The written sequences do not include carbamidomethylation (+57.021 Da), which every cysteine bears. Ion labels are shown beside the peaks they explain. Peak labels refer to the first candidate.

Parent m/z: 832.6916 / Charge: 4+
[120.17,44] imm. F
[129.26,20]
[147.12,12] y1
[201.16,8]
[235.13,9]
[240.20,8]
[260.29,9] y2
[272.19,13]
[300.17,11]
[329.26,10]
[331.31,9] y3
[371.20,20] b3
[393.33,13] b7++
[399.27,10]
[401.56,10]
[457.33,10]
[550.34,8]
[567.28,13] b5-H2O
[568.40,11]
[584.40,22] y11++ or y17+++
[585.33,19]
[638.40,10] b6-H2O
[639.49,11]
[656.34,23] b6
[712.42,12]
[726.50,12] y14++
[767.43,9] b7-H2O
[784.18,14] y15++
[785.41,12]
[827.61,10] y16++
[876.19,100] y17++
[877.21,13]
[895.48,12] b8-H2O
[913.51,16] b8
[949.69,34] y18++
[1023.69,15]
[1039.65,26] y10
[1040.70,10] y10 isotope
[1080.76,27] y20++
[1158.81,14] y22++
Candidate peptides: {"QLETLAEQVGVDFFPSDVGQKPVDIVNAALK": "near certain"}
Modified residues: none
Chemical formula: C150H239N37O48
Calculated monoisotopic mass: 3326.7398 Da
Mass error: -0.8 ppm
Intensity explained: 68%
Precursor neutral mass: 3326.737 Da

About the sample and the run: Experimental condition: organism: Salmonella enterica serovar Typhimurium; material: cells; medium: M9CA medium with glucose. Peptides were produced with trypsin as the protease. Tandem mass spectra were obtained on Orbitrap Fusion Lumos. Fragment m/z values are accurate only to about 0.5.